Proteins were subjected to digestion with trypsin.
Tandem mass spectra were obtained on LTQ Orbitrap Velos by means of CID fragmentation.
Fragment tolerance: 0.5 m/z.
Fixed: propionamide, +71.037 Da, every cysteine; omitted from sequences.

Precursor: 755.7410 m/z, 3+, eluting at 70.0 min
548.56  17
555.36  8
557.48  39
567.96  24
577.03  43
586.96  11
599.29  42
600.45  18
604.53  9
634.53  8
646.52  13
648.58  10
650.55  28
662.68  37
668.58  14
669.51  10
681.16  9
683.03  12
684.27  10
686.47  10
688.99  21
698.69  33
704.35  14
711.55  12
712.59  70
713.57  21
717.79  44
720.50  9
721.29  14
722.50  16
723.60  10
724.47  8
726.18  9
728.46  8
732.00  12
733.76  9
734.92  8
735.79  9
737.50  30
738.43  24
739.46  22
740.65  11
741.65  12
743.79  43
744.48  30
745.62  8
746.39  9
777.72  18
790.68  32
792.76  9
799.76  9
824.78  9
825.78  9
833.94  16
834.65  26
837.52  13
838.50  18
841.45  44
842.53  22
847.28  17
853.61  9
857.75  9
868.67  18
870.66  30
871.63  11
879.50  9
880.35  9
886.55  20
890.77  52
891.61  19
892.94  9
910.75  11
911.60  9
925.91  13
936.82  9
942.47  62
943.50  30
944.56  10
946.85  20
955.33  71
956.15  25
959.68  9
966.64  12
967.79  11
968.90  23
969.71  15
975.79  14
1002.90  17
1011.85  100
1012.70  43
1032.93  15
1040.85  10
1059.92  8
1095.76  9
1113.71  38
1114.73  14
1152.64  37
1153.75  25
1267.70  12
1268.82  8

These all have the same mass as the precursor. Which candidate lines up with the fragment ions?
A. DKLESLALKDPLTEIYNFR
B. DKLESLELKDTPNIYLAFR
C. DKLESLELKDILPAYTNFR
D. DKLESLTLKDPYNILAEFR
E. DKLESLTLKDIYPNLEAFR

A
For the b and y ions, the match counts are 21 for A, 10 for B, 9 for C, 8 for D and 9 for E.

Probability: 0.99
Ions assigned: 599.29: y4 | 841.45: y6 | 942.47: y7 | 1152.64: y9 | 577.03: y9 2+ | 1267.70: y10 | 634.53: y10 2+ | 698.69: y11 2+ | 790.68: y13 2+ | 847.28: y14 2+ | 890.77: y15 2+ | 955.33: y16 2+ | 1011.85: y17 2+ | 717.79: y18 3+ | 686.47: b6 | 870.66: b8 | 1113.71: b10 | 557.48: b10 2+ | 662.68: b12 2+ | 712.59: y5 or b13 2+ | 600.45: y4 isotope | 842.53: y6 isotope | 871.63: b8 isotope | 943.50: y7 isotope | 1114.73: b10 isotope | 1153.75: y9 isotope | 1268.82: y10 isotope